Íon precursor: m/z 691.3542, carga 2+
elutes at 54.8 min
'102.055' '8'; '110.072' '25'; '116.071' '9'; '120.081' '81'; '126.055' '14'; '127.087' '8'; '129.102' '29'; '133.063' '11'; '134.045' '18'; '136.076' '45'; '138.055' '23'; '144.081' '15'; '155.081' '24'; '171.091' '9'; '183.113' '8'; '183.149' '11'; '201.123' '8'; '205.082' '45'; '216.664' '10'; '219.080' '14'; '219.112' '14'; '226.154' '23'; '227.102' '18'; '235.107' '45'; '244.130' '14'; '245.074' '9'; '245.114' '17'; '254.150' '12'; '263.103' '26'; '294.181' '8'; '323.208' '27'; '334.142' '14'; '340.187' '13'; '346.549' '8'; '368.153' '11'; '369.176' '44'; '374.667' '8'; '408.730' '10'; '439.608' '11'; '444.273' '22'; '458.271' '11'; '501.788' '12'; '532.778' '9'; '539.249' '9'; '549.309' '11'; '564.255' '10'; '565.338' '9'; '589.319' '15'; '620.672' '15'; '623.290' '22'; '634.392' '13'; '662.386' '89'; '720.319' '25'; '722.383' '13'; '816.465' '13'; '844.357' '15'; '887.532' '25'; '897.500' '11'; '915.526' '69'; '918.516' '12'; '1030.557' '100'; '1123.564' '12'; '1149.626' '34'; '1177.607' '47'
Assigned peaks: 1030.557 [b10] | 662.386 [b6] | 120.081 [imm. F] | 915.526 [b9] | 1177.607 [b11] | 205.082 [y2] | 235.107 [internal DF-CO] | 369.176 [internal PGVD] | 1149.626 [a11] | 323.208 [b3] | 263.103 [internal DF] | 720.319 [y7] | 887.532 [a9] | 155.081 [internal PG] | 226.154 [internal PK] | 134.045 [y1] | 227.102 [internal PE] | 589.319 [b11^2] | 219.112 [internal FA] | 334.142 [y3-H2O] | 816.465 [b8] | 340.187 [internal PEL] | 634.392 [a6] | 254.150 [internal PGV] | 549.309 [b5] | 458.271 [b9^2] | 408.730 [b8^2] | 565.338 [internal PKPEL] | 127.087 [internal PG-CO] | 102.055 [imm. E]
Candidate: PPKPELPGVDFAD, 0.98
Calculated mass: 1380.6925 Da; Precursor mass error: +1.0 ppm; Explained intensity: 65%; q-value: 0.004; Protein: Ameloblastin (AMBN, Q9NP70); Taxon: Homo sapiens; Measured neutral mass: 1380.694 Da; Residues whose order the peaks leave open: P1-K3, P4-E5, P7-G8

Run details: In terms of species, the sample is from Homo sapiens. Conditions of this sample: material: tooth enamel (archaeological remains). The samples were not digested with a protease. MS instrument: Q Exactive.